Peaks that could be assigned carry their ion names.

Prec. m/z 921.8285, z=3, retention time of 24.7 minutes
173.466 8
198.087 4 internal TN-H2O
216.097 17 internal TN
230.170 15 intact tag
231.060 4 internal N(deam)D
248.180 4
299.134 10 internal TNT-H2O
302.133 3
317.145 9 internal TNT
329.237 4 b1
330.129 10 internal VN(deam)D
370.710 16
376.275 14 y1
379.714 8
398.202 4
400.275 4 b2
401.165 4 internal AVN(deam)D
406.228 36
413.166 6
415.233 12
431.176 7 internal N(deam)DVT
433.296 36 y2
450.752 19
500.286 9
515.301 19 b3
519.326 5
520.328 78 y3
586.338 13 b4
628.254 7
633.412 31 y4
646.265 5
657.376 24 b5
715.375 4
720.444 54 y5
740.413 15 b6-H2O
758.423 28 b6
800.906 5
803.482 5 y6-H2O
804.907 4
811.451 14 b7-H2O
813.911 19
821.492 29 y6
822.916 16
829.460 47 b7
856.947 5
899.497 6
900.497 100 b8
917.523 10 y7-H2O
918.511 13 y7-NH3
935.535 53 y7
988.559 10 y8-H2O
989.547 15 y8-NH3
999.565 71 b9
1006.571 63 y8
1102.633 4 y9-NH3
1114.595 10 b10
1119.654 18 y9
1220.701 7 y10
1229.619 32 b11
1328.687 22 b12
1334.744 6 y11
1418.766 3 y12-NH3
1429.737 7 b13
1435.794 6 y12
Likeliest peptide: (tmt)-VADAATAAVN(deam)DVTNTLANTSISGK(tmt), probability 0.99
Chemical formula: C111[13C]8H201N29[15N]2O43 | Precursor error: -2.4 ppm | Neutral mass: 2762.464 Da | Order not fixed by the main ion series: none

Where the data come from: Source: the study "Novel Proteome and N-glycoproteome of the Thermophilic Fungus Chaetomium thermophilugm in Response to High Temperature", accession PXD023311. Material from Thermochaetoides thermophila was analysed. The digestion used trypsin. Setup: Q Exactive Plus, HCD.